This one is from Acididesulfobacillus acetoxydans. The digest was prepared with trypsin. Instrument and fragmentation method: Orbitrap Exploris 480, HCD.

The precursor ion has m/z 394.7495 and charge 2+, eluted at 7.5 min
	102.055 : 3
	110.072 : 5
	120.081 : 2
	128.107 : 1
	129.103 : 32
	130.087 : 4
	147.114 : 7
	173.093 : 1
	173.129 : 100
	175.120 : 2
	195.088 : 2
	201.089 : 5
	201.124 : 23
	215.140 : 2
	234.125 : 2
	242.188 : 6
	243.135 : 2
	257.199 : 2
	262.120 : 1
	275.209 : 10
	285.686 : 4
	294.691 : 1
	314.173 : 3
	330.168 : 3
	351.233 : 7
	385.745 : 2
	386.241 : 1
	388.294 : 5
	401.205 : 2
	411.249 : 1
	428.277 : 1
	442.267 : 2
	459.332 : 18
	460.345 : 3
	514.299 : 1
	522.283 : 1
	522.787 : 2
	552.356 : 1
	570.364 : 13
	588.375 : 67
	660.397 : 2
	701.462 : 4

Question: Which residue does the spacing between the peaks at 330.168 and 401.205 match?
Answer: For a gap of 71.037, the match is alanine (A), with residue mass 71.037.

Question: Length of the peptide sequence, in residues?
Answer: It has 7 residues.

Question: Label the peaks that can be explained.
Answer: 147.114 -> y1 +K, 275.209 -> y2 +K, 388.294 -> y3 +L, 459.332 -> y4 +A, 588.375 -> y5 +E, 294.691 -> y5++, 701.462 -> y6 +L, 351.233 -> y6++, 201.124 -> b2 +SL, 330.168 -> b3 +E, 401.205 -> b4 +A, 129.103 -> y1-H2O, 130.087 -> y1-NH3, 257.199 -> y2-H2O, 570.364 -> y5-H2O, 285.686 -> y5-H2O++, 173.129 -> a2, 385.745 -> prec-H2O++, 173.093 -> internal EA-CO, 201.089 -> internal EA, 215.140 -> internal LE-CO, 242.188 -> internal LK, 243.135 -> internal LE, 314.173 -> internal LEA, 442.267 -> internal EALK, 102.055 -> immonium E

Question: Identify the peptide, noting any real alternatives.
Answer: SLEALKK
Estimated probability: 99%

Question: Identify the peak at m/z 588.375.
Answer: At m/z 588.375: y5, corresponding to the last 5 residues (EALKK), charge 1+.

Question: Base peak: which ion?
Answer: Assignment for m/z 173.129: a2, i.e. the first 2 residues (SL), charge 1+, minus CO.

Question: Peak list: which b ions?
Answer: b2, b3 and b4.